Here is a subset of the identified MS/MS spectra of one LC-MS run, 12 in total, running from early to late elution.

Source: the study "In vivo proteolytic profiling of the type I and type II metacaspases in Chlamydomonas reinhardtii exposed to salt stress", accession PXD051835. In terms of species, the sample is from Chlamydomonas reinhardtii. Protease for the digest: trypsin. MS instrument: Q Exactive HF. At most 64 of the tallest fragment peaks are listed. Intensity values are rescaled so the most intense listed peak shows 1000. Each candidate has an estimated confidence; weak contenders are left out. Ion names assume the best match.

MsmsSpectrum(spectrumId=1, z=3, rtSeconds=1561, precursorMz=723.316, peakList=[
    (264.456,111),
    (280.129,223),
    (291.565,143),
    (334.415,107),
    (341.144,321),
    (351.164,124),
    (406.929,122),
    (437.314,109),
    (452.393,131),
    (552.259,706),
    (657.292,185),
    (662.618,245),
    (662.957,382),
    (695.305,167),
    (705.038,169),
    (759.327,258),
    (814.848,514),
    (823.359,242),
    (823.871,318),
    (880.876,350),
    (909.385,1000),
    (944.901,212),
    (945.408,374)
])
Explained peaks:
552.259  y10++
695.305  y13++
759.327  y14++
823.359  y15++
880.876  y16++
909.385  y17++
944.901  y18++
662.618  y19+++
280.129  b3+
351.164  b4+
814.848  y15-NH3++
341.144  int(PAGD)
662.957  y19+++ iso1
945.408  y18++ iso1
Top candidate: (-17.03)-QAPAGDQQNGDAGSRDGQEQR, 90%

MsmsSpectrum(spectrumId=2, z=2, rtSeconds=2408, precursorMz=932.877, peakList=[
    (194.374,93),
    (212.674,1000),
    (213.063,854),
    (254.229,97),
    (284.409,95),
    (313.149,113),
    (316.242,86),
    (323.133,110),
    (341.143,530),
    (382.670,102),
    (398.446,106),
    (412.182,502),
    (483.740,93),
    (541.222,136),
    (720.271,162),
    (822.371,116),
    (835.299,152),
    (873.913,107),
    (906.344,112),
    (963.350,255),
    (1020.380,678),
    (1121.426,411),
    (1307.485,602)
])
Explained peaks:
720.271  y6+
835.299  y7+
906.344  y8+
963.350  y9+
1020.380  y10+
1121.426  y11+
1307.485  y13+
341.143  b4-NH3+
412.182  b5-NH3+
541.222  b6-NH3+
Top candidate: QASAAEGETGGADDDGEER, 90%

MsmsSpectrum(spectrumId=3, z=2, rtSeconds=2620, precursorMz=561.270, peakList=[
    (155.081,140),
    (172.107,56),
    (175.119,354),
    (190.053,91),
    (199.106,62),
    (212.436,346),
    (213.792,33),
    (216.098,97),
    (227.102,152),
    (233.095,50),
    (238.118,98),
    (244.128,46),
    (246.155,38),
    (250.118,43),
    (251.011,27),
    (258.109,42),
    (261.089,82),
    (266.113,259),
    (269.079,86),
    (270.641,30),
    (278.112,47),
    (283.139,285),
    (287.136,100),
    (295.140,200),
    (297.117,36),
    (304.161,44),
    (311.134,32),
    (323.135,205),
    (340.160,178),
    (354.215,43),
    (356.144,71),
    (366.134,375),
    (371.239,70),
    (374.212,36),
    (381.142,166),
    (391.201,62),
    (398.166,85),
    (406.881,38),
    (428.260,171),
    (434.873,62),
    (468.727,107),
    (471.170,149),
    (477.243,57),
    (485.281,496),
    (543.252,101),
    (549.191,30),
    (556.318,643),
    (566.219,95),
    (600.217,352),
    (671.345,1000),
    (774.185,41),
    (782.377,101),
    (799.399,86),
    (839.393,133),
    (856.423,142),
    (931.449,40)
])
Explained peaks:
175.119  y1+
371.239  y3+
428.260  y4+
485.281  y5+
556.318  y6+
671.345  y7+
799.399  y8+
856.423  y9+
477.243  y10++
266.113  b3+
323.135  b4+
566.219  b6+
354.215  y3-NH3+
782.377  y8-NH3+
391.201  y8-H2O++
839.393  y9-NH3+
468.727  y10-NH3++
549.191  b6-NH3+
238.118  a3+
295.140  a4+
155.081  int(GP)
283.139  int(PGQ)
340.160  int(GPGQ)
398.166  int(PGQD)
Top candidate: (-17.03)-QGPGQDAGGPVR, 99%

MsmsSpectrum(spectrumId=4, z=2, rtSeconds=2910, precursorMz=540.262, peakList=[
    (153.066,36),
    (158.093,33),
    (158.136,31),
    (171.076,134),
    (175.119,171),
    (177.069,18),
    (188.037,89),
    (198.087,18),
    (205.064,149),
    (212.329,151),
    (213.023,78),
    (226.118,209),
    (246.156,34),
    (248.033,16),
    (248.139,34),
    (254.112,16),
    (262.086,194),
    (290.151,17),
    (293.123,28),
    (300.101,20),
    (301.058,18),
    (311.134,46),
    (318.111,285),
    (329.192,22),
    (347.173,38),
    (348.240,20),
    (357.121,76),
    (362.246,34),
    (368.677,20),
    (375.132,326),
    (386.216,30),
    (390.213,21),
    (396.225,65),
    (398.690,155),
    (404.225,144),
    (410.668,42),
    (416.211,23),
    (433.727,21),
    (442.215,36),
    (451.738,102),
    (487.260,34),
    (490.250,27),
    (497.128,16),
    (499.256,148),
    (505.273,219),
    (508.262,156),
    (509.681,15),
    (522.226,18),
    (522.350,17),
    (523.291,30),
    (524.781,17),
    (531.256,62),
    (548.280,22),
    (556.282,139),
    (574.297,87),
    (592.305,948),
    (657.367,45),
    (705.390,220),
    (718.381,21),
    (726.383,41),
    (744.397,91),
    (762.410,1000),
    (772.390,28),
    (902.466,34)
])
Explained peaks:
175.119  y1+
246.156  y2+
404.225  y4+
505.273  y5+
592.305  y6+
705.390  y7+
762.410  y8+
171.076  b2+
318.111  b3+
375.132  b4+
158.093  y1-NH3+
329.192  y3-H2O+
386.216  y4-H2O+
487.260  y5-H2O+
574.297  y6-H2O+
744.397  y8-H2O+
902.466  y10-CH4SO+
153.066  b2-H2O+
254.112  b3-CH4SO+
300.101  b3-H2O+
311.134  b4-CH4SO+
357.121  b4-H2O+
508.262  precursor-CH4SO++
531.256  precursor-H2O++
177.069  int(GM(+15.99)-CO)
205.064  int(GM(+15.99))
262.086  int(GM(+15.99)G)
Top candidate: (+42.01)-AGM(+15.99)GLSTGTAR, 99%

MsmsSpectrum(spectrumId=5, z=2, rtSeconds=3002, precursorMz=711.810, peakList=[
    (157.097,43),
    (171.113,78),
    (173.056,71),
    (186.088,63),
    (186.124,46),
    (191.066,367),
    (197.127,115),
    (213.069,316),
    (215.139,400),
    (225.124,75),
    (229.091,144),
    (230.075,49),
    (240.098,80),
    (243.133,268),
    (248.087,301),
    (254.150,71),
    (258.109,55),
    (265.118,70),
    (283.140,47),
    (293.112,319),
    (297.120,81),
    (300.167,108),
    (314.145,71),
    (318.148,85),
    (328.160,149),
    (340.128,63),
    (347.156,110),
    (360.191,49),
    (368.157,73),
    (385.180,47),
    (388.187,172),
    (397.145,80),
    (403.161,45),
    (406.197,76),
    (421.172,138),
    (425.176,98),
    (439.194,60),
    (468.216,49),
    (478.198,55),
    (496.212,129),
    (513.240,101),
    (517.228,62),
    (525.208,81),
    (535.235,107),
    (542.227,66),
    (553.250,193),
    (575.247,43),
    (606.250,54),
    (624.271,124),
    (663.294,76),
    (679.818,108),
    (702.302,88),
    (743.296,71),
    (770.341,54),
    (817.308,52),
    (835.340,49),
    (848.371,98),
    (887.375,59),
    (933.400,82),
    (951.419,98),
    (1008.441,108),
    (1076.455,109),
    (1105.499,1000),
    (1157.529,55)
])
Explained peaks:
191.066  y2+
248.087  y3+
347.156  y4+
575.247  y7+
243.133  b2+
406.197  b3+
535.235  b4+
663.294  b5+
848.371  b7+
1076.455  b10+
173.056  y2-H2O+
230.075  y3-H2O+
743.296  y9-NH3+
225.124  b2-H2O+
388.187  b3-H2O+
517.228  b4-H2O+
702.302  b6-H2O+
887.375  b8-H2O+
1157.529  b11-H2O+
215.139  a2+
229.091  int(GGN)
314.145  int(QGQ)
328.160  int(GGNV)
403.161  int(YEQ-H2O)
421.172  int(YEQ)
Top candidate: EIYEQGQGGNVGGD, 99%

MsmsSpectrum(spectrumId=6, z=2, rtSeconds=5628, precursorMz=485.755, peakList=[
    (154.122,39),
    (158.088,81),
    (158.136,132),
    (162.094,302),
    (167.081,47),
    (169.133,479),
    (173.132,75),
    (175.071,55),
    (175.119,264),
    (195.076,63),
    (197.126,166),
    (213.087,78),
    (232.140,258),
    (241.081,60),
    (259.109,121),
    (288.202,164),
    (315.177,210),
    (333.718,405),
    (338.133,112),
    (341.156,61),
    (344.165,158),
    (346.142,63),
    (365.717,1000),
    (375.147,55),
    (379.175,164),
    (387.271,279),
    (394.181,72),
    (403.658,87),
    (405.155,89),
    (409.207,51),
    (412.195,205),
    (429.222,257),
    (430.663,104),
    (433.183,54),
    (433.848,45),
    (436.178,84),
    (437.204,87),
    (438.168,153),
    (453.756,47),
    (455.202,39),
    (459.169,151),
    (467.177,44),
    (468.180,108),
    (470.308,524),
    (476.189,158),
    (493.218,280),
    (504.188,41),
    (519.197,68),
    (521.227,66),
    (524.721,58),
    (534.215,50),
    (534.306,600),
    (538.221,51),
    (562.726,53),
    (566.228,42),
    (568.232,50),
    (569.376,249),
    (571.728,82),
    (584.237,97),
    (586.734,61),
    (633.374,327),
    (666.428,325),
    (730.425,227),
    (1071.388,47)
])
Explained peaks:
175.119  y1+
288.202  y2+
387.271  y3+
534.306  y4+
633.374  y5+
730.425  y6+
365.717  y6++
241.081  b2+
338.133  b3+
437.204  b4+
584.237  b5+
470.308  y4-CH4SO+
569.376  y5-CH4SO+
666.428  y6-CH4SO+
333.718  y6-CH4SO++
566.228  b5-H2O+
213.087  a2+
409.207  a4+
453.756  precursor-CH4SO++
344.165  int(PVM(+15.99))
Top candidate: (-17.03)-QEPVM(+15.99)VLR, 99%

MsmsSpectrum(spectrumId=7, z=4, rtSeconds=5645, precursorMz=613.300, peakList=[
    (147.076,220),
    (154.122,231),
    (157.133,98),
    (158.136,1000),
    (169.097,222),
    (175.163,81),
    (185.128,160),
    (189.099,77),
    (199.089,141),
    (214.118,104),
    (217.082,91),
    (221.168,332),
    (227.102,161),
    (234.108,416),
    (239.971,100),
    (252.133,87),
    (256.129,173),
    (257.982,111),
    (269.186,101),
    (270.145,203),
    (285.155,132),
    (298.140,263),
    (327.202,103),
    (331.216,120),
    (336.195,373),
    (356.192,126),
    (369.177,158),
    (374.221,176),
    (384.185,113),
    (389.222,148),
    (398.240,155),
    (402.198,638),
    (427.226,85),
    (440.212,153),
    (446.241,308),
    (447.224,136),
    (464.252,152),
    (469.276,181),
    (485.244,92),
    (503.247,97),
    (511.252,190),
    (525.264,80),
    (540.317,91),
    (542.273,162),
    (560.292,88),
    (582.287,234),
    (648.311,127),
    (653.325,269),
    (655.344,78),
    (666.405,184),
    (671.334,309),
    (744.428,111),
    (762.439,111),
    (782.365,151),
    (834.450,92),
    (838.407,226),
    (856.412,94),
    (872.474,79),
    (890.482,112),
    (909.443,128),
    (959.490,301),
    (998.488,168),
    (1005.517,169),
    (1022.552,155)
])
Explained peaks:
147.076  y1+
234.108  y2+
402.198  y4+
503.247  y5+
671.334  y7+
185.128  b2+
327.202  b4+
398.240  b5+
469.276  b6+
540.317  b7+
655.344  b8+
856.412  b11+
998.488  b13+
217.082  y2-NH3+
384.185  y4-H2O+
653.325  y7-H2O+
782.365  y8-H2O+
838.407  b11-H2O+
909.443  b12-H2O+
157.133  a2+
214.118  int(AAA)
252.133  int(PAT-H2O)
256.129  int(PAS)
270.145  int(PAT)
285.155  int(AAAA)
298.140  int(APE)
369.177  int(AAPE)
440.212  int(PEAAA)
511.252  int(PEAAAA)
525.264  int(PATPAS)
Top candidate: LAAAAAADGGSAAPEAAAAAAEPATPASQ, 90%

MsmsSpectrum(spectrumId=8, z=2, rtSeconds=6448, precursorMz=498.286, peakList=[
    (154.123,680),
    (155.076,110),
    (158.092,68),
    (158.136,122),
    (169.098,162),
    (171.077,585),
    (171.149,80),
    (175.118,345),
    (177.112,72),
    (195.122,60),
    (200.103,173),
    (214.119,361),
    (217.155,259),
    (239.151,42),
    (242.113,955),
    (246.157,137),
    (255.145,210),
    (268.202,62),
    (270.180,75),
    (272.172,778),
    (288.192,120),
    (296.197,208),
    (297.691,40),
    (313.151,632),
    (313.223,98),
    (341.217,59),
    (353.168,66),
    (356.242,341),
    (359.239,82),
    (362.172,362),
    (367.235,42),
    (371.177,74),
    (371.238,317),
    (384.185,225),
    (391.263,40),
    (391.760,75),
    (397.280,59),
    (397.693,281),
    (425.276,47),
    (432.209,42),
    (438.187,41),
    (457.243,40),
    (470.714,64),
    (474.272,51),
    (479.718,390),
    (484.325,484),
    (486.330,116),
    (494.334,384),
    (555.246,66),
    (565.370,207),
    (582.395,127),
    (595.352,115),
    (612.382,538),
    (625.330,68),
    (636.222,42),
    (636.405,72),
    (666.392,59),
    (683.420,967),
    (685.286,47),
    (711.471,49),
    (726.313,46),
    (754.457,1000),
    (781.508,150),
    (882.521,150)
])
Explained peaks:
175.118  y1+
272.172  y2+
371.238  y3+
484.325  y4+
612.382  y5+
683.420  y6+
754.457  y7+
882.521  y9+
171.077  b2+
242.113  b3+
313.151  b4+
384.185  b5+
625.330  b7+
158.092  y1-NH3+
255.145  y2-NH3+
595.352  y5-NH3+
666.392  y6-NH3+
214.119  a3+
200.103  int(AQ)
341.217  int(QLV)
Top candidate: (+42.01)-AGAAAQLVPR, 99%

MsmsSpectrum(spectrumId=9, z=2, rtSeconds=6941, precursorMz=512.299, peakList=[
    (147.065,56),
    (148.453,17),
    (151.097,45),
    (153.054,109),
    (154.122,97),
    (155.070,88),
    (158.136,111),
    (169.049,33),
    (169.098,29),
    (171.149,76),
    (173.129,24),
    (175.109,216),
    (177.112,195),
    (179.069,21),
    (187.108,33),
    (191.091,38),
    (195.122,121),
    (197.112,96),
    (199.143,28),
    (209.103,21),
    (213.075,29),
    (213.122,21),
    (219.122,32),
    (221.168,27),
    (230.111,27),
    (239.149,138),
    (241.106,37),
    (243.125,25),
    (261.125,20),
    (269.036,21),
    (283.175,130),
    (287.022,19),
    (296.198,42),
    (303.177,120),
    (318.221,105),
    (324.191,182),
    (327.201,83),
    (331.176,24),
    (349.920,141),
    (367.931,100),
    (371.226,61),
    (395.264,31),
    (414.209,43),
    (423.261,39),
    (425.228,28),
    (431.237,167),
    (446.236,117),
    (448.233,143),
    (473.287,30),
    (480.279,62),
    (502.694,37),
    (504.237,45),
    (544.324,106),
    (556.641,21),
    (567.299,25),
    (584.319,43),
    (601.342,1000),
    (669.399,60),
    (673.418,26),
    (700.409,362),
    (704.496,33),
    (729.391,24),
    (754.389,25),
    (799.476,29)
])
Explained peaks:
303.177  y3+
431.237  y4+
544.324  y5+
601.342  y6+
700.409  y7+
799.476  y8+
324.191  b3+
423.261  b4+
480.279  b5+
414.209  y4-NH3+
584.319  y6-NH3+
296.198  a3+
395.264  a4+
171.149  int(VV-CO)
199.143  int(VV)
Top candidate: (-17.03)-QIVVGLQGAR, 99%

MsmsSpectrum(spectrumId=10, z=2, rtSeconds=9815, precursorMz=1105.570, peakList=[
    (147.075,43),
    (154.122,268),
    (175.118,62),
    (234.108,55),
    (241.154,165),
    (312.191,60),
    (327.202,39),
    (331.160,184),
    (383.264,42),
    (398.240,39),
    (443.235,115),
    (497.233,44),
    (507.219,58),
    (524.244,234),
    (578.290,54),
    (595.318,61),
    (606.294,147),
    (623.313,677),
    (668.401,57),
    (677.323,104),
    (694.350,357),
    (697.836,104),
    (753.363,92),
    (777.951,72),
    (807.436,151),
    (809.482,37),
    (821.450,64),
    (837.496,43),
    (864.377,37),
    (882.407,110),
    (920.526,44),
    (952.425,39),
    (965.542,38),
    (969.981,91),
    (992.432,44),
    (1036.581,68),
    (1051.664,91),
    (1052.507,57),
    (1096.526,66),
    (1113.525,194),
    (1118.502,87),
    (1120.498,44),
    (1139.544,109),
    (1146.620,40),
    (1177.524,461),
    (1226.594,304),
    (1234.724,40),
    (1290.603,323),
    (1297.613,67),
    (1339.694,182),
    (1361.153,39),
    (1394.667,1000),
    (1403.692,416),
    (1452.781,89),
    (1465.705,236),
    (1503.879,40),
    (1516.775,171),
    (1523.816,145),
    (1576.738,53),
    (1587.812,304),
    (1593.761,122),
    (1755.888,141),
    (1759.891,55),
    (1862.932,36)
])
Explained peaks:
175.118  y1+
1120.498  y9+
1177.524  y10+
1290.603  y11+
1403.692  y12+
1516.775  y13+
1587.812  y14+
524.244  b5+
623.313  b6+
694.350  b7+
807.436  b8+
920.526  b9+
1113.525  y10-CH4SO+
1339.694  y12-CH4SO+
1452.781  y13-CH4SO+
1523.816  y14-CH4SO+
507.219  b5-NH3+
677.323  b7-NH3+
595.318  a6+
398.240  int(NVAI)
Top candidate: (-17.03)-QIANNVAIIIGQQEEM(+15.99)NAVR, 99%

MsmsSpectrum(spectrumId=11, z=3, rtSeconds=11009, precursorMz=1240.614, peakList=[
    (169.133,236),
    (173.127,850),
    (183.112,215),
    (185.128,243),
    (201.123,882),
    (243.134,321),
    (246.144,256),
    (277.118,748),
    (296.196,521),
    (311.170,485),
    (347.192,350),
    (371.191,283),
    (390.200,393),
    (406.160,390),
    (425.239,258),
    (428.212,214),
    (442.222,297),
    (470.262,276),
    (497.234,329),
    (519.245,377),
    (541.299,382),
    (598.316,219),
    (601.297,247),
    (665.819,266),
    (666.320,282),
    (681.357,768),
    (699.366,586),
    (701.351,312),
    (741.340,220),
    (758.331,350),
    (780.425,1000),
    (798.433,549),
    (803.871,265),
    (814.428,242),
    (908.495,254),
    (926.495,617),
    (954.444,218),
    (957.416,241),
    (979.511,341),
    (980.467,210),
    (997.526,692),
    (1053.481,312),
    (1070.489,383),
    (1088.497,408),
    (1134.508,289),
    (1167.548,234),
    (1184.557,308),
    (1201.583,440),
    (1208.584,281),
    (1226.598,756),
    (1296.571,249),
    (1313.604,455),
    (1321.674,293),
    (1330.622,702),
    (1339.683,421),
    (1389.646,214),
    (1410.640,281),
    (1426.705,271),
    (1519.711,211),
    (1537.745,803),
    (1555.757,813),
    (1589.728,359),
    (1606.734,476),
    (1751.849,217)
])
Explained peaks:
246.144  y3+
347.192  y4+
185.128  b2+
470.262  b5+
541.299  b6+
598.316  b7+
699.366  b8+
798.433  b9+
926.495  b10+
997.526  b11+
1226.598  b14+
1339.683  b15+
1426.705  b16+
1555.757  b17+
681.357  b8-H2O+
780.425  b9-H2O+
979.511  b11-H2O+
1208.584  b14-H2O+
1321.674  b15-H2O+
1537.745  b17-H2O+
173.127  int(TV-CO)
183.112  int(TV-H2O)
201.123  int(TV)
243.134  int(LE)
277.118  int(EF)
311.170  int(PVN)
390.200  int(LEF)
406.160  int(EFE)
519.245  int(LEFE)
Top candidate: LAVDAAGTVQAGGDLSEPVNTTNNM(+15.99)SLLEFELVTVGA, 90%

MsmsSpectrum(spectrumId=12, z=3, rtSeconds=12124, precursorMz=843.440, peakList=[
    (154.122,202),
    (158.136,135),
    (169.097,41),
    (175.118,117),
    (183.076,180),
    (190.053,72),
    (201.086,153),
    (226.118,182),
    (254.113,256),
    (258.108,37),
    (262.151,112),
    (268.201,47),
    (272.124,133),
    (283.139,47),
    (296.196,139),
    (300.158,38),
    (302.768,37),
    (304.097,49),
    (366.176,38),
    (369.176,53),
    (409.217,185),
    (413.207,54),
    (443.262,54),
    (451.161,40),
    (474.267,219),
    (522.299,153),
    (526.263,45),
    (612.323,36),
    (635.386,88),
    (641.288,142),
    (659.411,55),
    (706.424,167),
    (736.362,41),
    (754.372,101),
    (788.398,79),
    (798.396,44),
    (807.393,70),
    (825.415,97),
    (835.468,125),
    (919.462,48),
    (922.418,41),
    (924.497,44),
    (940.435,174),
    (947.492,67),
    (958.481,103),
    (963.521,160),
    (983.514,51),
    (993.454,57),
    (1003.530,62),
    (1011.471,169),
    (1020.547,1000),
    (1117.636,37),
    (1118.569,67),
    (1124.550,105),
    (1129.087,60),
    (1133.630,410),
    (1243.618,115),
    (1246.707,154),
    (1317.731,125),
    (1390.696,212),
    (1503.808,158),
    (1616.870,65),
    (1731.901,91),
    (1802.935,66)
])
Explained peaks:
175.118  y1+
262.151  y2+
409.217  y3+
522.299  y4+
635.386  y5+
706.424  y6+
835.468  y7+
963.521  y8+
1020.547  y9+
1133.630  y10+
1246.707  y11+
1317.731  y12+
1503.808  y14+
1616.870  y15+
1731.901  y16+
1802.935  y17+
1129.087  y23++
201.086  b2+
272.124  b3+
369.176  b4+
1003.530  y9-NH3+
183.076  b2-H2O+
254.113  b3-H2O+
169.097  int(AP)
226.118  int(PAG)
258.108  int(QE)
283.139  int(PAGG)
Top candidate: (+42.01)-ASAPAGGTAADLADALLGQEALLFSR, 99%